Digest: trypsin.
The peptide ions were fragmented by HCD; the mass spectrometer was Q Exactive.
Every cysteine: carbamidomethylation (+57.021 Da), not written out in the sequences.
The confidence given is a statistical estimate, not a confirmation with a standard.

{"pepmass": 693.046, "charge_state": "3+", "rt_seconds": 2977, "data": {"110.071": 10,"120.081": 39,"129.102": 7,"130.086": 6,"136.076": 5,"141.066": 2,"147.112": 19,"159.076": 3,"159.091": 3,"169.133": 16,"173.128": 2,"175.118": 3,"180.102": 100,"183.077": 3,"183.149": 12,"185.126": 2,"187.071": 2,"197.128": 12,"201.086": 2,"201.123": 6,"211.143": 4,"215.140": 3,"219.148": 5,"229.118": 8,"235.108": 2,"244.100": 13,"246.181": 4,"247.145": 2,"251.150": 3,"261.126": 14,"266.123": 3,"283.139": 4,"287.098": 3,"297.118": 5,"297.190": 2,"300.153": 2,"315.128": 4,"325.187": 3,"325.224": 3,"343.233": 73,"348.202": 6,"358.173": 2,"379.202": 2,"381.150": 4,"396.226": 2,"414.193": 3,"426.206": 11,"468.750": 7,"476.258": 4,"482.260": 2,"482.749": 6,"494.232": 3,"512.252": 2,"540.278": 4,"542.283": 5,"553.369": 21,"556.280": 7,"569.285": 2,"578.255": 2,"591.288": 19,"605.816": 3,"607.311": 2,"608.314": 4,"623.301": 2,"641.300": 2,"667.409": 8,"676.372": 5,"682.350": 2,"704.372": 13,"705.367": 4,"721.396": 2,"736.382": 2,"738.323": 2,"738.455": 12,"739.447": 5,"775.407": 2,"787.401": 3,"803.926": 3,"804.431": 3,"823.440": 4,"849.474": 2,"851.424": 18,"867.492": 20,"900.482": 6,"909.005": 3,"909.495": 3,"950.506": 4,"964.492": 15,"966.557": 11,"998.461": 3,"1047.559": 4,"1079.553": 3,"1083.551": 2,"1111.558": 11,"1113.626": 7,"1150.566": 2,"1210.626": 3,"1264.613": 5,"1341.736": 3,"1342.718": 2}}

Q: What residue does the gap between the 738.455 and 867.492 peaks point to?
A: The gap amounts to 129.037; the matching residue is glutamate (E) at residue mass 129.043.

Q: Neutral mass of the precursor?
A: M = (m/z − 1.00728) × 3 = 2076.116 Da.

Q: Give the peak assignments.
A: imm(H) = 110.071; imm(F) = 120.081; y1-H2O = 129.102; y1-NH3 = 130.086; y1 = 147.112; int EA-H2O = 183.077; int PL-CO = 183.149; b2-CH4SO = 197.128; int EA = 201.086; int DL-CO = 201.123; int PL = 211.143; int FV-CO = 219.148; int DL = 229.118; y2 = 246.181; int FV = 247.145; int LH = 251.150; b2 = 261.126; int HQ = 266.123; int ANP = 283.139; int EAN-H2O = 297.118; int VEA = 300.153; int EAN = 315.128; int NPI = 325.187; y3-H2O = 325.224; y3 = 343.233; int PLH = 348.202; int HQD = 381.150; int ANPI = 396.226; b7++ = 426.206; int PLHQ = 476.258; b8++ = 482.749; int LHQD = 494.232; y5 = 553.369; b9++ = 556.280; int PLHQD = 591.288; b10++ = 605.816; b5 = 608.314; y6 = 667.409; int PLHQDL = 704.372; b6 = 736.382; y7 = 738.455; y14++ = 803.926; y14++ isotope = 804.431; y8-H2O = 849.474; y8 = 867.492; y16-NH3++ = 900.482; y16++ = 909.005; b8 = 964.492; y9 = 966.557; b9-CH4SO = 1047.559; b9 = 1111.558; y10 = 1113.626; b10 = 1210.626; y12 = 1341.736

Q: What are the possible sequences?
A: LM[+15.9949]PLHQDLFVEANPIPVK
Estimated confidence: 99%